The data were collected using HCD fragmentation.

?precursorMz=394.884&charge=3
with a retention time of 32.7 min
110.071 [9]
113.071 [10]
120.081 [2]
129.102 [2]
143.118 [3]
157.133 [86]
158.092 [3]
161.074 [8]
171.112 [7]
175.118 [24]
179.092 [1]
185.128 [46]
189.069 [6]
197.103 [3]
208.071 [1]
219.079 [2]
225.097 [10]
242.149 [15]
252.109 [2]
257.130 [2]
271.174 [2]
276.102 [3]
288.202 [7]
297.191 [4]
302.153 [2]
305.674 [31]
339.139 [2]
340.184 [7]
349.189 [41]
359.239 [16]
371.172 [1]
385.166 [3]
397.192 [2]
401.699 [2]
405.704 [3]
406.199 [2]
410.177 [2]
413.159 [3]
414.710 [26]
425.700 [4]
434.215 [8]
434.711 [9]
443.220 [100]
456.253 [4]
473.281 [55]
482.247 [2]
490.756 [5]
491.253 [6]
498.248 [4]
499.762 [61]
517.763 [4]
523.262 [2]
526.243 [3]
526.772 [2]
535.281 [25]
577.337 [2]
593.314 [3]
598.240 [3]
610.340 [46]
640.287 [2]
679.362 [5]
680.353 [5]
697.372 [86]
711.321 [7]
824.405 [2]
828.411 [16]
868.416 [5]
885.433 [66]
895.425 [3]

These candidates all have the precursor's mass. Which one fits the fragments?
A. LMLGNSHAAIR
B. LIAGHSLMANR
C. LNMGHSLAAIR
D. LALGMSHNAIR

Option: D; peptide: LALGMSHNAIR.

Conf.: 0.99
Explained peaks:
- 175.12: y1
- 288.20: y2
- 359.24: y3
- 473.28: y4
- 610.34: y5
- 305.67: y5^2+
- 697.37: y6
- 349.19: y6^2+
- 828.41: y7
- 414.71: y7^2+
- 885.43: y8
- 443.22: y8^2+
- 499.76: y9^2+
- 535.28: y10^2+
- 185.13: b2
- 824.41: b8
- 158.09: y1-NH3
- 271.17: y2-NH3
- 456.25: y4-NH3
- 593.31: y5-NH3
- 679.36: y6-H2O
- 340.18: y6-H2O^2+
- 405.70: y7-H2O^2+
- 406.20: y7-NH3^2+
- 434.22: y8-H2O^2+
- 434.71: y8-NH3^2+
- 490.76: y9-H2O^2+
- 491.25: y9-NH3^2+
- 526.77: y10-NH3^2+
- 157.13: a2
- 143.12: LG-CO internal
- 161.07: GM-CO internal
- 171.11: LG internal
- 189.07: GM internal
- 197.10: SH-CO internal
- 219.08: MS internal
- 225.10: SH internal
- 242.15: ALG internal
- 252.11: HN internal
- 276.10: GMS internal
- 302.15: LGM internal
- 339.14: SHN internal
- 410.18: SHNA internal
- 413.16: GMSH internal
- 110.07: immonium H